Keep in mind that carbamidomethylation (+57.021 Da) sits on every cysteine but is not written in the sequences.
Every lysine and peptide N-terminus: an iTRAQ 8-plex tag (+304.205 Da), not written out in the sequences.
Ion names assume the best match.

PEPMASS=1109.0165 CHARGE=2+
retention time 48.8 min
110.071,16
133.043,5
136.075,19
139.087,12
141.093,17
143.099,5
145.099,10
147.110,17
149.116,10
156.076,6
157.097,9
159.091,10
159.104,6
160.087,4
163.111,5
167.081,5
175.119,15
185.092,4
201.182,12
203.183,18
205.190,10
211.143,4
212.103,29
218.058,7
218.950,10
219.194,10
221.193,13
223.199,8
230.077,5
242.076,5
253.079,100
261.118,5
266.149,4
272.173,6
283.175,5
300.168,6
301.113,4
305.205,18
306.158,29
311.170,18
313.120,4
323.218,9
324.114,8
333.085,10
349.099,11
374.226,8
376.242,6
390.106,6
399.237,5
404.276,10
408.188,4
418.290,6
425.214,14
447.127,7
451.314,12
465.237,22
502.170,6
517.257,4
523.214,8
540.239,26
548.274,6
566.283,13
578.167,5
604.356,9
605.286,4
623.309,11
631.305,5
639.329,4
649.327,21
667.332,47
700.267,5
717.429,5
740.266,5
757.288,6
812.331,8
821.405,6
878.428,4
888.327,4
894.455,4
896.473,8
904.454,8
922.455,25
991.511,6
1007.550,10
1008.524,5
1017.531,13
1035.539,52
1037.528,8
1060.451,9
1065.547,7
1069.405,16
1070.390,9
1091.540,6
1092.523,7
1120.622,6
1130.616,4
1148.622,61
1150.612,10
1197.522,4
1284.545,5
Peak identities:
1148.622 b8
1035.539 b7
667.332 b3
540.239 internal PNVND
922.455 b6
465.237 b1
649.327 b3-H2O
136.075 imm(Y)
311.170 internal PNV
1069.405 y9
425.214 internal PNVN
1017.531 b7-H2O
566.283 b2
349.099 internal CGM
333.085 internal DCG
1007.550 a7
904.454 b6-H2O
447.127 internal NDCG
548.274 b2-H2O
390.106 internal NDC
821.405 b5
1120.622 a8
133.043 imm(C(cam))
700.267 internal PNVNDC
639.329 a3
894.455 a6
1130.616 b8-H2O
313.120 y2
Best hit: CTTPGTLIPNVNDCGMY
Match confidence: 99%
Matched intensity: 39%
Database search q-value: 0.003
Order not shown by the fragments: P4-G5, P9-G15, M16-Y17

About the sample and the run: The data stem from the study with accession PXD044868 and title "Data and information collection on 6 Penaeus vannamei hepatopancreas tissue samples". The sample originates from Penaeus vannamei. Proteolytic enzyme: trypsin. Measurements were performed with Q Exactive HF as the instrument.